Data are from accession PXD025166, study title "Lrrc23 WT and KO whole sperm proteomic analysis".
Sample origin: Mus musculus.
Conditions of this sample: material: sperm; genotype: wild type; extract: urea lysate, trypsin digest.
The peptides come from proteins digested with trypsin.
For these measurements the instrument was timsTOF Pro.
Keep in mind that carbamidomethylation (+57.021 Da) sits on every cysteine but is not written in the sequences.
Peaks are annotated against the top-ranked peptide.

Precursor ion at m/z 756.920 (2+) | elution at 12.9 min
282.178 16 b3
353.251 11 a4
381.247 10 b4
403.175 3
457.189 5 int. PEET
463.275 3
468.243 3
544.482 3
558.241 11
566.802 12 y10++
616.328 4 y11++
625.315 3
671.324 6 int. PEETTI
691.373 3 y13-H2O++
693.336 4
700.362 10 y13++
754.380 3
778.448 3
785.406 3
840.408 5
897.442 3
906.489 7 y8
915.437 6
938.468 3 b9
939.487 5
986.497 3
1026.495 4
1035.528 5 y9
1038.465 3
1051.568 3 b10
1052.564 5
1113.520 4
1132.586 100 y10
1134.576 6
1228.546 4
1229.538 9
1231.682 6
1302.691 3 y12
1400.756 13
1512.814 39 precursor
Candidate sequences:
#1 LPAVPEETTILMAK (secure, 99%)
PTMs: none
Molecular formula: C68H117N15O21S
Monoisotopic mass: 1511.8269 Da
Matched intensity: 68%
Cleavages seen: 8 of 13
From protein: Interferon-inducible GTPase 5 (Irgc, Q8C262)
Measured neutral mass: 1511.825 Da
Residues whose order the peaks leave open: E7-T9, L11-K14